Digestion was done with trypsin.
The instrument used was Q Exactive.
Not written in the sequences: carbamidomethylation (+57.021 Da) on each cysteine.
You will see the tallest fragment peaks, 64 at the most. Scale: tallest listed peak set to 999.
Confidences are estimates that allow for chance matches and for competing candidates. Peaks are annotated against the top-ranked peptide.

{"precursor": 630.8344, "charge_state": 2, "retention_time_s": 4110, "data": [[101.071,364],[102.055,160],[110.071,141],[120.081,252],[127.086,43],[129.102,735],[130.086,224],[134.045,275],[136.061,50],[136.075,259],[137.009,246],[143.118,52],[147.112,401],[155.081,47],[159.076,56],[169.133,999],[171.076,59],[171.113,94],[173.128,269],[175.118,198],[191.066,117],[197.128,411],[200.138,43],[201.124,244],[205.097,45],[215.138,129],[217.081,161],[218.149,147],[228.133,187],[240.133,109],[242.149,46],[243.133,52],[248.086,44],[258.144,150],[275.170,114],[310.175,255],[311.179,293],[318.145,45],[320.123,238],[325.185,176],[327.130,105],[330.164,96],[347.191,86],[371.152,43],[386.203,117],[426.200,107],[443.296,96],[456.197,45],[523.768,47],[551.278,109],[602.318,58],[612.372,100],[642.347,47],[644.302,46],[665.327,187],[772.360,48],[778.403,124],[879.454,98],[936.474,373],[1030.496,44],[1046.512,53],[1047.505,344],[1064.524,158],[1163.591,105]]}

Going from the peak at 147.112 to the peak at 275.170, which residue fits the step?
The peaks are 128.058 apart, matching glutamine (Q) with residue mass 128.059.

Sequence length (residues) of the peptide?
11 residues long.

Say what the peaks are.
{"y1 +K": 147.112, "y2 +Q": 275.170, "y4 +FE": 551.278, "y5 +N": 665.327, "y6 +I": 778.403, "y7 +T": 879.454, "y8 +G": 936.474, "y9 +Q": 1064.524, "y10 +V": 1163.591, "b2 +PV": 197.128, "b3 +Q": 325.185, "y1-H2O": 129.102, "y1-NH3": 130.086, "y2-NH3": 258.144, "y3-H2O": 386.203, "y9-H2O": 1046.512, "y9-NH3": 1047.505, "y9-H2O 2+": 523.768, "a2": 169.133, "GT internal": 159.076, "VQ-CO internal": 200.138, "TI internal": 215.138, "VQ internal": 228.133, "immonium Q": 101.071, "immonium E": 102.055, "immonium F": 120.081}

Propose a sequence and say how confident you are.
PVQGTINFEQK 99%

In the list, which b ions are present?
b2 and b3.

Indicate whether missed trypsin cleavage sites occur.
No, none.

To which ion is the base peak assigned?
For m/z 169.133, the assignment is a2: the first 2 residues (PV), charge 1+, minus CO.

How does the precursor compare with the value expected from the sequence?
Computed m/z 630.8328, giving +2.6 ppm error.